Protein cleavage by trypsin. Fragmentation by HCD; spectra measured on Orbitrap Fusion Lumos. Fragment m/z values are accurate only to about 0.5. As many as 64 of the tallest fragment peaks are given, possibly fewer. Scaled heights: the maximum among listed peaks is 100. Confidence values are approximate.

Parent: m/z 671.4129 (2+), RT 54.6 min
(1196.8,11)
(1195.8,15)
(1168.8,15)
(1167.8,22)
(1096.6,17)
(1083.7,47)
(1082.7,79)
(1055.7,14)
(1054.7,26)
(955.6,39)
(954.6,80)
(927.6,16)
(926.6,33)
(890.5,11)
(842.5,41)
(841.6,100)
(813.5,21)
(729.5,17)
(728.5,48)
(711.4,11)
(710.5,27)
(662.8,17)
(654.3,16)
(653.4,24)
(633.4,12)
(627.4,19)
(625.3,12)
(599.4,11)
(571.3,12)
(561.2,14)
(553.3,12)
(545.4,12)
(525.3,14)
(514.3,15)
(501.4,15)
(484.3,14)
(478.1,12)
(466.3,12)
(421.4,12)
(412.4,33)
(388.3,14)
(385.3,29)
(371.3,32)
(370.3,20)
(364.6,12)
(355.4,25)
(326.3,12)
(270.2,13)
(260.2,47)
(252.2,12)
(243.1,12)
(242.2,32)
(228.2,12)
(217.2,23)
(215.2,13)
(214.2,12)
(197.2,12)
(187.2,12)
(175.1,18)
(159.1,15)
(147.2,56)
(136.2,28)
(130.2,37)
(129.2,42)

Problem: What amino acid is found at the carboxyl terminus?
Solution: Lysine (K)

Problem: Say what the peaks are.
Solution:
- 129.2: a1
- 147.2: y1
- 242.2: a2 or y2-H2O
- 252.2: b2-H2O
- 260.2: y2
- 270.2: b2
- 370.3: y3-H2O
- 371.3: y3-NH3
- 385.3: b3
- 388.3: y3
- 484.3: y4-NH3
- 501.4: y4
- 514.3: b4
- 599.4: a5
- 627.4: b5
- 710.5: b6-H2O
- 728.5: b6
- 729.5: b6 iso1
- 813.5: a7
- 841.6: b7
- 842.5: b7 iso1
- 954.6: b8
- 955.6: b8 iso1
- 1054.7: y9-H2O or a9
- 1082.7: b9
- 1083.7: b9 iso1
- 1167.8: y10-H2O or a10
- 1195.8: b10
- 1196.8: b10 iso1

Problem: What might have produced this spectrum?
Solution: RIDELTLLQLK
Conf.: 0.99